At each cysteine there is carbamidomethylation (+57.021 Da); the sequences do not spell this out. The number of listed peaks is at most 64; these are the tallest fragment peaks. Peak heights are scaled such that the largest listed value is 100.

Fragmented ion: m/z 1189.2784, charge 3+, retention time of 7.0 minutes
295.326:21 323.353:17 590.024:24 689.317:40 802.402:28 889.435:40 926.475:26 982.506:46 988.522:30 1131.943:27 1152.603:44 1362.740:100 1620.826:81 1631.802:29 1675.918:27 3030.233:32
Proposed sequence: AEIM[+15.9949]DLLSPIGGVYQAGTLSGNPLAVCAGLSALYK
Probability correct: 0.60
Precursor neutral mass: 3564.813 Da
Fragment annotation:
295.326 21 ?
323.353 17 ?
590.024 24 ?
689.317 40 b6
802.402 28 b7
889.435 40 b8
926.475 26 ?
982.506 46 y9
988.522 30 ?
1131.943 27 ?
1152.603 44 y11
1362.740 100 y13
1620.826 81 y16
1631.802 29 ?
1675.918 27 ?
3030.233 32 ?

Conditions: Proteins were proteolysed with trypsin.